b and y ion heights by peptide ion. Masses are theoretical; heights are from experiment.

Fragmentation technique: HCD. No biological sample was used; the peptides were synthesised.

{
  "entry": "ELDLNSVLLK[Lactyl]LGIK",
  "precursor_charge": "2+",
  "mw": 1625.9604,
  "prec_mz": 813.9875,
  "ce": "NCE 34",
  "masses": [147.113, 243.134, 260.197, 317.218, 358.161, 430.302, 471.245, 630.419, 672.320, 743.503, 856.587, 955.655, 1042.687, 1156.730, 1269.814, 1384.841],
  "heights": [26, 20, 10, 51, 66, 74, 8, 74, 7, 65, 100, 48, 68, 68, 13, 24],
  "label": ["y1", "b2", "y2", "y3", "b3", "y4", "b4", "y5", "b6", "y6", "y7", "y8", "y9", "y10", "y11", "y12"]
}

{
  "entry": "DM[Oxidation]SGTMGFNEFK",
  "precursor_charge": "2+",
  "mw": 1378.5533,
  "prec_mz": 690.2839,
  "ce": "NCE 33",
  "masses": [147.113, 263.070, 294.181, 350.102, 407.123, 423.224, 436.702, 508.171, 537.267, 684.335, 741.357, 872.397, 973.445, 1030.466, 1117.498],
  "heights": [22, 75, 40, 14, 3, 10, 2, 5, 33, 17, 73, 52, 29, 43, 100],
  "label": ["y1", "b2", "y2", "b3", "b4", "y3", "y7(2+)", "b5", "y4", "y5", "y6", "y7", "y8", "y9", "y10"]
}

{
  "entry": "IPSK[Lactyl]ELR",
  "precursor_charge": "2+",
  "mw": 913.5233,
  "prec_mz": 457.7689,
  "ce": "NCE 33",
  "masses": [175.119, 211.144, 288.203, 298.176, 309.184, 352.701, 401.227, 417.246, 498.292, 617.362, 704.394, 740.419, 801.446],
  "heights": [28, 3, 15, 1, 1, 2, 100, 7, 1, 17, 78, 1, 69],
  "label": ["y1", "b2", "y2", "b3", "y4(2+)", "y5(2+)", "y6(2+)", "y3", "b4", "y4", "y5", "b6", "y6"]
}

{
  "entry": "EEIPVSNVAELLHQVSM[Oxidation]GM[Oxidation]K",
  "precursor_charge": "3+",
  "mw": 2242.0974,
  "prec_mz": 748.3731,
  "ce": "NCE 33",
  "masses": [147.113, 259.092, 294.148, 351.170, 372.177, 475.215, 498.205, 568.298, 585.237, 588.299, 684.305, 688.339, 737.873, 794.895, 812.364, 838.411, 873.457, 887.945, 936.471, 949.423, 993.013, 1062.507, 1175.591, 1304.634, 1375.671],
  "heights": [7, 100, 3, 5, 6, 3, 3, 5, 9, 2, 5, 9, 2, 3, 8, 33, 6, 7, 37, 17, 3, 7, 4, 4, 7],
  "label": ["y1", "b2", "y2", "y3", "b3", "y8(2+)", "y4", "b5", "y5", "y10(2+)", "y6", "y12(2+)", "y13(2+)", "y14(2+)", "y7", "y15(2+)", "b16(2+)", "y16(2+)", "y17(2+)", "y8", "y18(2+)", "y9", "y10", "y11", "y12"]
}

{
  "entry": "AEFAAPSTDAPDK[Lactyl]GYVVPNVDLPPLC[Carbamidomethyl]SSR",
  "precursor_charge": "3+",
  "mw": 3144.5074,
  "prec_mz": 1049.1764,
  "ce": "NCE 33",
  "masses": [175.119, 201.087, 348.155, 419.193, 490.230, 961.426],
  "heights": [100, 32, 36, 44, 34, 21],
  "label": ["y1", "b2", "b3", "b4", "b5", "b10"]
}

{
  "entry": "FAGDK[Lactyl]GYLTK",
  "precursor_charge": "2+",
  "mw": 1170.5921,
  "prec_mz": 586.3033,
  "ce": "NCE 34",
  "masses": [147.113, 219.113, 248.160, 276.134, 361.245, 391.161, 391.226, 448.740, 477.251, 512.769, 524.308, 581.329, 591.277, 781.445, 896.472, 953.494, 1024.531],
  "heights": [17, 36, 27, 5, 21, 4, 5, 3, 4, 5, 9, 36, 1, 38, 14, 100, 45],
  "label": ["y1", "b2", "y2", "b3", "y3", "b4", "y6(2+)", "y7(2+)", "y8(2+)", "y9(2+)", "y4", "y5", "b5", "y6", "y7", "y8", "y9"]
}

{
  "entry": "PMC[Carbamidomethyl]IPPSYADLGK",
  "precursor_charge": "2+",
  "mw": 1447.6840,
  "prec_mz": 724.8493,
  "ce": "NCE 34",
  "masses": [147.113, 204.134, 229.101, 317.218, 389.131, 432.245, 474.245, 502.215, 503.282, 666.346, 753.378, 783.353, 850.430, 947.483, 1060.567, 1220.598, 1351.638],
  "heights": [6, 4, 20, 4, 66, 4, 4, 7, 3, 2, 5, 1, 14, 100, 5, 5, 1],
  "label": ["y1", "y2", "b2", "y3", "b3", "y4", "y9(2+)", "b4", "y5", "y6", "y7", "b7", "y8", "y9", "y10", "y11", "y12"]
}

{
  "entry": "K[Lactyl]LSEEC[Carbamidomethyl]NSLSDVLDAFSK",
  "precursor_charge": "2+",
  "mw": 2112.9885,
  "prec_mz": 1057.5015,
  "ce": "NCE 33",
  "masses": [147.113, 234.145, 314.207, 381.213, 401.239, 452.250, 530.282, 567.277, 659.325, 680.361, 779.430, 894.457, 940.933, 981.489, 1094.573, 1181.605, 1295.648],
  "heights": [40, 51, 100, 43, 65, 60, 18, 44, 13, 56, 32, 34, 6, 68, 23, 32, 31],
  "label": ["y1", "y2", "b2", "y3", "b3", "y4", "b4", "y5", "b5", "y6", "y7", "y8", "b16(2+)", "y9", "y10", "y11", "y12"]
}

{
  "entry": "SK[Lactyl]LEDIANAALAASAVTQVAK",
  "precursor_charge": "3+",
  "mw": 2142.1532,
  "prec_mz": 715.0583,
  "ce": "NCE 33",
  "masses": [147.113, 201.123, 218.150, 288.155, 317.218, 379.700, 401.239, 402.235, 415.219, 445.277, 472.240, 507.759, 530.282, 543.277, 546.325, 599.819, 635.338, 645.309, 645.393, 670.856, 716.430, 758.393, 799.425, 803.462, 829.430, 874.499, 928.510, 943.473, 945.536, 1014.510, 1058.620, 1085.547, 1129.658, 1198.631, 1200.695],
  "heights": [13, 7, 12, 37, 13, 4, 15, 4, 24, 14, 40, 100, 7, 39, 35, 11, 8, 20, 35, 2, 35, 40, 2, 62, 35, 76, 3, 28, 71, 23, 28, 31, 11, 3, 2],
  "label": ["y1", "b3(2+)", "y2", "b2", "y3", "b6(2+)", "b3", "y8(2+)", "b7(2+)", "y4", "b8(2+)", "b9(2+)", "b4", "b10(2+)", "y5", "b11(2+)", "b12(2+)", "b5", "y6", "b13(2+)", "y7", "b6", "b16(2+)", "y8", "b7", "y9", "y19(2+)", "b8", "y10", "b9", "y11", "b10", "y12", "b11", "y13"]
}

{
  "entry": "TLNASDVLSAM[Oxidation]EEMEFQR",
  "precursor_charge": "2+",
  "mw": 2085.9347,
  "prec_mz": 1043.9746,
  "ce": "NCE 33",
  "masses": [175.119, 215.139, 329.182, 400.219, 602.278, 701.346],
  "heights": [100, 7, 7, 9, 31, 18],
  "label": ["y1", "b2", "b3", "b4", "b6", "b7"]
}

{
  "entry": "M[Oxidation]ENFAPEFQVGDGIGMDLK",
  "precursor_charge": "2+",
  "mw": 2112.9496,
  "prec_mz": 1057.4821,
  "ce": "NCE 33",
  "masses": [147.113, 260.197, 277.085, 375.224, 391.128, 506.264, 538.197, 563.286, 609.234, 676.370, 733.391, 848.418, 905.440, 1004.508, 1279.635, 1408.678, 1505.730, 1576.768],
  "heights": [34, 38, 88, 20, 100, 12, 48, 53, 9, 7, 66, 10, 62, 30, 14, 5, 38, 7],
  "label": ["y1", "y2", "b2", "y3", "b3", "y4", "b4", "y5", "b5", "y6", "y7", "y8", "y9", "y10", "y12", "y13", "y14", "y15"]
}

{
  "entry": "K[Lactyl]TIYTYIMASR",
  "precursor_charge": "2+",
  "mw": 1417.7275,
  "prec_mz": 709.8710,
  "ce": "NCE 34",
  "masses": [175.119, 262.151, 289.160, 302.171, 333.188, 415.255, 421.215, 464.229, 559.289, 579.299, 740.376, 841.424, 842.429, 1004.487, 1117.571, 1218.619],
  "heights": [21, 2, 2, 8, 3, 3, 2, 3, 2, 3, 5, 11, 4, 25, 19, 100],
  "label": ["y1", "y2", "y5(2+)", "b2", "y3", "b3", "y7(2+)", "y4", "y9(2+)", "b9(2+)", "y6", "y7", "b6", "y8", "y9", "y10"]
}

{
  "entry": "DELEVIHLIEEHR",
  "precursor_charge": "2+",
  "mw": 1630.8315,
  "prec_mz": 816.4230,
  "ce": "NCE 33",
  "masses": [175.119, 245.077, 312.178, 358.161, 441.220, 467.249, 487.203, 523.791, 570.263, 573.325, 586.272, 637.846, 683.347, 694.388, 699.356, 796.431, 836.415, 933.490, 949.499, 1046.574, 1062.583, 1145.643, 1191.626, 1274.685, 1320.668, 1387.769],
  "heights": [29, 60, 36, 35, 14, 22, 54, 8, 18, 8, 20, 7, 35, 4, 5, 54, 14, 100, 12, 58, 5, 24, 3, 25, 3, 5],
  "label": ["y1", "b2", "y2", "b3", "y3", "y7(2+)", "b4", "y8(2+)", "y4", "y9(2+)", "b5", "y10(2+)", "y5", "y11(2+)", "b6", "y6", "b7", "y7", "b8", "y8", "b9", "y9", "b10", "y10", "b11", "y11"]
}